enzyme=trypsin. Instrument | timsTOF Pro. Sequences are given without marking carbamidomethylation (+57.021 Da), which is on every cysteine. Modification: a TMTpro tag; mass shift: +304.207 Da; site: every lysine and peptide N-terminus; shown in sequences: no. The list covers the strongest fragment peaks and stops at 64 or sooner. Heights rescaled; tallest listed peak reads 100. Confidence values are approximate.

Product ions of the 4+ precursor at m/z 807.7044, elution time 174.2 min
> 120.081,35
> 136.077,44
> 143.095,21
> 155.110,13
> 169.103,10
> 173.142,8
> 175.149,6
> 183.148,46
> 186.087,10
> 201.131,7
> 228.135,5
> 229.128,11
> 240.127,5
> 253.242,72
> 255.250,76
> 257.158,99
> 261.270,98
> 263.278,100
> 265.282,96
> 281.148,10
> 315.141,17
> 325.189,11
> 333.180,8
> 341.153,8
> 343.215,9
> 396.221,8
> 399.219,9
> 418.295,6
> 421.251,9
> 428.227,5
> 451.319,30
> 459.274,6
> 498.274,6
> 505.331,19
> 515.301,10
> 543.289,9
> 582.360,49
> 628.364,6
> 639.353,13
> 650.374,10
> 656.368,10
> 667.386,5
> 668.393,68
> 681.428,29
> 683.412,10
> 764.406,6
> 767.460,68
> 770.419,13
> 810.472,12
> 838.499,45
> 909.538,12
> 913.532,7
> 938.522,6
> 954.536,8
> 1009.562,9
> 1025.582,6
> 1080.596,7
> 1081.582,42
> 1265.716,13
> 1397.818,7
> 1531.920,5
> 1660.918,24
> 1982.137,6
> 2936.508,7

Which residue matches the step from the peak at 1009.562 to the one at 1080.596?
With a residue mass of 71.037, alanine (A) matches the gap of 71.034.

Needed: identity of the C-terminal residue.
Lysine (K).

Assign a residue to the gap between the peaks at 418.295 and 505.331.
Spacing 87.036 -> serine (S), residue mass 87.032.

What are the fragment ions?
451.319 = y1 +K, 582.360 = y2 +M, 681.428 = y3 +V, 810.472 = y4 +E, 938.522 = y5 +Q, 1009.562 = y6 +A, 1080.596 = y7 +A, 418.295 = b1 +L, 505.331 = b2 +S, 668.393 = b3 +Y, 767.460 = b4 +V, 838.499 = b5 +A, 909.538 = b6 +A, 1081.582 = b8 +GD, 1265.716 = b10 +LA, 1660.918 = b14, 650.374 = b3-H2O, 228.135 = int IGG, 325.189 = int PIN, 396.221 = int APIN, 543.289 = int PINAF, 120.081 = imm(F), 136.077 = imm(Y)

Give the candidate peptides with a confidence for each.
LSYVAAGDLAPINAFIGGLAAQEVMK
Probability correct: 0.99
Also possible: none close

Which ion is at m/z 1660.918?
The peak at m/z 1660.918 is b14: the first 14 residues (LSYVAAGDLAPINA), charge 1+.

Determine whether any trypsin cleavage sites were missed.
Missed sites: 0.